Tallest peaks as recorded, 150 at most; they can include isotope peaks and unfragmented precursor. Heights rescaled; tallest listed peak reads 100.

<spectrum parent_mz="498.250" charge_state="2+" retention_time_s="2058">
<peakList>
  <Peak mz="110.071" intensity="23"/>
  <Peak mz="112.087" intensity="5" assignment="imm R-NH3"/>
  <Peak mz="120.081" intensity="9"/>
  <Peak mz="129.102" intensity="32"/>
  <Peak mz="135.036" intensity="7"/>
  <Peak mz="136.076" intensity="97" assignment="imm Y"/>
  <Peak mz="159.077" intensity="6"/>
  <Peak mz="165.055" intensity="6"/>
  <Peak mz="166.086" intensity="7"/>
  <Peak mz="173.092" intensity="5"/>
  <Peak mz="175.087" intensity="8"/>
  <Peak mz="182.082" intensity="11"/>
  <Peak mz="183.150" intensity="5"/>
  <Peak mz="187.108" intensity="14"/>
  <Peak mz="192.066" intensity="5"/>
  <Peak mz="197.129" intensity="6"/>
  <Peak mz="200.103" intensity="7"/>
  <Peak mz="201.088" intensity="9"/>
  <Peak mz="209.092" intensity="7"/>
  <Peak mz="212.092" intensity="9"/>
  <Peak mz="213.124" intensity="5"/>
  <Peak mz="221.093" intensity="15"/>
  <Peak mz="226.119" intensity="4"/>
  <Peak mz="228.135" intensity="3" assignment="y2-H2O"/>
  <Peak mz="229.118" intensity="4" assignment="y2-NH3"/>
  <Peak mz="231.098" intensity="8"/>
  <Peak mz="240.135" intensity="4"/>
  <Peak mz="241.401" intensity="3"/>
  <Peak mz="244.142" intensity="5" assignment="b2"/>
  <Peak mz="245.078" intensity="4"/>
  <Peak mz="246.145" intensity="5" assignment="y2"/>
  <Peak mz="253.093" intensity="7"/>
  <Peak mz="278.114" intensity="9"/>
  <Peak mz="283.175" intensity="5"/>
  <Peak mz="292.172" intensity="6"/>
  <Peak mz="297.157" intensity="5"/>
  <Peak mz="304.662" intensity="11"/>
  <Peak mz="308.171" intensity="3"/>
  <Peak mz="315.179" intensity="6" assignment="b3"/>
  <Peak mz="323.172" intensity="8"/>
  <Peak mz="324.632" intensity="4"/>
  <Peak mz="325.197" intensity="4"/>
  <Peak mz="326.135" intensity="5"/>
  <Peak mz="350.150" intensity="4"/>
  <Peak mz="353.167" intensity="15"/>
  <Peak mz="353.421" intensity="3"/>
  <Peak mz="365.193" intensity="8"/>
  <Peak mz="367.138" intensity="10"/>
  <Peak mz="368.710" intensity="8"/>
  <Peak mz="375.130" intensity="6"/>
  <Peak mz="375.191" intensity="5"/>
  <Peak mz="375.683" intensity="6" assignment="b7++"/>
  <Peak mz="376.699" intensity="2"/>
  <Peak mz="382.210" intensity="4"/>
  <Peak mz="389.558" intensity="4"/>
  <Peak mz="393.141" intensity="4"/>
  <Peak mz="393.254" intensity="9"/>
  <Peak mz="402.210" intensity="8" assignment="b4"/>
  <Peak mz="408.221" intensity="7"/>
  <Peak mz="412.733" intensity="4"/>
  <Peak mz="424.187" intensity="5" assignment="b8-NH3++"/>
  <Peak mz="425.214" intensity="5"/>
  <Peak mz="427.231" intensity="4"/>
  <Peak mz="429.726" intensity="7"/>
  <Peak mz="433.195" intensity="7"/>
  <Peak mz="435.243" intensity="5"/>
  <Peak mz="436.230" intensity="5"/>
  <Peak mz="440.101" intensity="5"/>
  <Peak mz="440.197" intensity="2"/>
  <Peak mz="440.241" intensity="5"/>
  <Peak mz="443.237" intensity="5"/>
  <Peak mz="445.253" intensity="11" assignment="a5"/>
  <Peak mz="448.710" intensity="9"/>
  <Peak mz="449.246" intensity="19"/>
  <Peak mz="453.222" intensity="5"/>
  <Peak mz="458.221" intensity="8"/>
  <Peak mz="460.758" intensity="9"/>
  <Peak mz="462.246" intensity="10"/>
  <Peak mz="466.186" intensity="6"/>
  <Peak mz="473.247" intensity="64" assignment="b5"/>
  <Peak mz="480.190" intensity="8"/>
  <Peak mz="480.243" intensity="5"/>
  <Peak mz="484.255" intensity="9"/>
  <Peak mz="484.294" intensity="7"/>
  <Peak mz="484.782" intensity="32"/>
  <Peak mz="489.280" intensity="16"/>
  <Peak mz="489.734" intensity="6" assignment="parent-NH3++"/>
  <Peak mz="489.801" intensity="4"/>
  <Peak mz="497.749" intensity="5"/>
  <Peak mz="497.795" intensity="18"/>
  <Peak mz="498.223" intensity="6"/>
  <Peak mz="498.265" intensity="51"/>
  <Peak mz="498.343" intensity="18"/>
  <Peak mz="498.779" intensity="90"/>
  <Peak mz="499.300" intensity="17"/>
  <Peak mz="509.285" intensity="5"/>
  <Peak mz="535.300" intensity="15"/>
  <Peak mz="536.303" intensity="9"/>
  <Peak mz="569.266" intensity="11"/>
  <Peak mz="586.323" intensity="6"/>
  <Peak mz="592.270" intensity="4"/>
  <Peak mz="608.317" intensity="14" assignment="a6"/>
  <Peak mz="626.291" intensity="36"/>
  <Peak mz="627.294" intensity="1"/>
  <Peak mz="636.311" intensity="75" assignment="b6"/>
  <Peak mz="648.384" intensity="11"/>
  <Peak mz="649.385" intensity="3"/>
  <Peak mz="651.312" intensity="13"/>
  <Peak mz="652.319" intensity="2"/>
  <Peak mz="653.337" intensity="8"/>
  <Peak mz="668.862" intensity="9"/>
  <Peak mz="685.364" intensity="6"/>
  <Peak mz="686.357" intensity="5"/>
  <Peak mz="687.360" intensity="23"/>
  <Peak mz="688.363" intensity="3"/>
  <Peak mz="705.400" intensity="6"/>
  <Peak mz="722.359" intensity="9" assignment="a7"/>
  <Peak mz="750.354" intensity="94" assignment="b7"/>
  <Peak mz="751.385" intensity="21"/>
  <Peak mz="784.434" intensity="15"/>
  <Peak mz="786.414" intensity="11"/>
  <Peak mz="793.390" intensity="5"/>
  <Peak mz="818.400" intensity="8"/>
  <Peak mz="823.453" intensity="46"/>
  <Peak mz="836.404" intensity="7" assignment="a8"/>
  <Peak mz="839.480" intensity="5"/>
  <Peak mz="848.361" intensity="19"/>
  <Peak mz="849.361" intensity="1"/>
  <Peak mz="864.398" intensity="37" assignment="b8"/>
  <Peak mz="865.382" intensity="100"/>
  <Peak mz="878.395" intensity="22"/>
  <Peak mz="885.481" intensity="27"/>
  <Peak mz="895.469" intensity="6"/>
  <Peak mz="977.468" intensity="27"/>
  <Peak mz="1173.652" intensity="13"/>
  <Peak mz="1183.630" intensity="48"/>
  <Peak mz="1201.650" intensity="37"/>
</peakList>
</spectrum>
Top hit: SRASAYNNL
Estimated probability: 99%
Molecular formula: C41H66N14O15
Share of listed intensity explained: 25%
Bond coverage: 7 of 8
Protein match: V-type proton ATPase subunit C 1 (ATP6V1C1, P21283)
Protein's organism: Homo sapiens
Probably mixed in: HAVQVIQQA, 2+, precursor 497.28. Ions: 308.171 b3, 436.230 b4, 535.300 b5, 648.384 b6

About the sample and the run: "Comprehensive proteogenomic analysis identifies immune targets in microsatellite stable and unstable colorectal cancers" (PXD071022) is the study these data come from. Sampled organism(s): Homo sapiens. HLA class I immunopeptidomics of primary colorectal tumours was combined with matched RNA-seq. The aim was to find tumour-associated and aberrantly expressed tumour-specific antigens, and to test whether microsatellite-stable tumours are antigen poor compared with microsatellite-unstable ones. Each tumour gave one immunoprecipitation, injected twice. The peptides were not produced by a protease digestion step. MS used: Orbitrap Ascend.